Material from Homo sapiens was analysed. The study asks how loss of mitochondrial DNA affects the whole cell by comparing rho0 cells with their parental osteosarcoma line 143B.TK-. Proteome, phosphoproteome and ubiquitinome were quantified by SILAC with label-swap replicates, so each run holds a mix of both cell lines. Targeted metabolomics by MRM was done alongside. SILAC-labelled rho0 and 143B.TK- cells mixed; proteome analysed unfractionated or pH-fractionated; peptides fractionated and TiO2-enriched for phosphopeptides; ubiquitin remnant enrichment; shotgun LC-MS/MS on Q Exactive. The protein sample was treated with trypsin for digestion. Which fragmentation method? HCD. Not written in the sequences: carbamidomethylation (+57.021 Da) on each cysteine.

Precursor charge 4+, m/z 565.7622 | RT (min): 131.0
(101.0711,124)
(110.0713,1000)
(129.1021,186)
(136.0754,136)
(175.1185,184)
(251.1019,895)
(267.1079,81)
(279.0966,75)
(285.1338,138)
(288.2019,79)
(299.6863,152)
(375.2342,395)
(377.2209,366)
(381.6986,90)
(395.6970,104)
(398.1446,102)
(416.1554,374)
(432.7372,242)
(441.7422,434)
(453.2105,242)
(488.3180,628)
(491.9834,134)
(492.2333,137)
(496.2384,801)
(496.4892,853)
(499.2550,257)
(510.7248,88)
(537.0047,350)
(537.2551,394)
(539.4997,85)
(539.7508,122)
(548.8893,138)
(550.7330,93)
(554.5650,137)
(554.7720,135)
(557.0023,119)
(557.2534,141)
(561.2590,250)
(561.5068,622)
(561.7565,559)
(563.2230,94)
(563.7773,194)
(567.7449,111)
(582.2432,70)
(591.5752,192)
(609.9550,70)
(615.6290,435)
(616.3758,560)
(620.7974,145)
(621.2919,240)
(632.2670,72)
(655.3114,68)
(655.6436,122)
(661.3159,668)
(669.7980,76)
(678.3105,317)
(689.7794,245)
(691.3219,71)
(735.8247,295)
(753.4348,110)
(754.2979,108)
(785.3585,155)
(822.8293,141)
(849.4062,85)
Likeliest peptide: DYHFKVDNDEN[+0.9840]EHQLSLR (confidence 99%)
PTMs: deamidation on N11
Error: +0.2 ppm
Intensity explained: 89%
Backbone bonds with an ion: 17 of 17
Source protein: Nucleophosmin (NPM1, P06748)
Location: 28-45
Protein's organism: Homo sapiens
Observed mass: 2259.020 Da
Order not shown by the fragments: none
Interpreted peaks:
imm(Q)	101.07
imm(H)	110.07
imm(Y)	136.08
y1	175.12
a2	251.10
EH internal	267.11
b2	279.10
HF internal	285.13
y2	288.20
y5-18^2	299.69
y3	375.23
y6^2	377.22
b6^2	395.70
b3-18	398.14
b3	416.16
y7-18^2	432.74
y7^2	441.74
b7^2	453.21
y4	488.32
y16^4	496.24
y16^4 13C	496.49
y8^2	499.26
y17^4	537.00
y17^4 13C	537.26
b13^3	548.89
y9-18^2	554.77
prec-18^4	561.26
prec-17^4	561.51
prec-17^4 13C	561.76
b4	563.22
y9^2	563.78
b9^2	567.74
b14^3	591.58
y15^3	615.63
y5	616.38
y10^2	621.29
b10^2	632.27
y16^3	661.32
y11-17^2	669.80
y11^2	678.31
b11^2	689.78
b5	691.32
y12^2	735.82
y6	753.43
b12^2	754.30
y13^2	785.36
b13^2	822.83
y14^2	849.41